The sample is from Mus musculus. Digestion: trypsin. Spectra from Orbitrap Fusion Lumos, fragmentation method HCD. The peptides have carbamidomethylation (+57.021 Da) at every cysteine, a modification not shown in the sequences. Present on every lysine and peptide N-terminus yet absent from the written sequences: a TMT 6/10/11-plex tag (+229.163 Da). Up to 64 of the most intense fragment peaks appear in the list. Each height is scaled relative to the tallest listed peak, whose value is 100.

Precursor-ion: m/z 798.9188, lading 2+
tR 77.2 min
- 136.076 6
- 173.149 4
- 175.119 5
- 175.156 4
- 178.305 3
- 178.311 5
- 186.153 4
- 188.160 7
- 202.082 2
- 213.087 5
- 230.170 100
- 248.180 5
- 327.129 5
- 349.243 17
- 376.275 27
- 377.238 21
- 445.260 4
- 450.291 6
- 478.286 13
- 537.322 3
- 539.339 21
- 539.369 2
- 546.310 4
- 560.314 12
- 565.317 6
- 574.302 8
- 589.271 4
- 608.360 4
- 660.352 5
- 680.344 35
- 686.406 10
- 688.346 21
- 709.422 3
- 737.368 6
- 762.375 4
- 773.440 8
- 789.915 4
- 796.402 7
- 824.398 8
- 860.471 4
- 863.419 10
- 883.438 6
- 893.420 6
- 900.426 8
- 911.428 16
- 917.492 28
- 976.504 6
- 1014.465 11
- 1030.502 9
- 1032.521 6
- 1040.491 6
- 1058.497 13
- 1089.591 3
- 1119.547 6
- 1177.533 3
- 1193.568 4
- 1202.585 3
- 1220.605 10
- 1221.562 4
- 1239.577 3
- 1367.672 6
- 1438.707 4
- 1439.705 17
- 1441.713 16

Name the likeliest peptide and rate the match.
- FTSDGSSFYK (99%)

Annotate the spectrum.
{"136.076": "immonium Y", "230.170": "whole tag", "349.243": "a1", "376.275": "y1", "377.238": "b1", "450.291": "a2", "478.286": "b2", "537.322": "a3", "539.339": "y2", "565.317": "b3", "680.344": "b4", "686.406": "y3", "737.368": "b5", "773.440": "y4", "789.915": "p-H2O²⁺", "796.402": "a6", "824.398": "b6", "860.471": "y5", "883.438": "a7", "893.420": "b7-H2O", "911.428": "b7", "917.492": "y6", "1030.502": "a8", "1032.521": "y7", "1040.491": "b8-H2O", "1058.497": "b8", "1119.547": "y8", "1193.568": "a9", "1202.585": "y9-H2O", "1220.605": "y9", "1221.562": "b9"}

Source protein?
Dipeptidyl peptidase 4 (Dpp4, P28843), residues 358 to 367.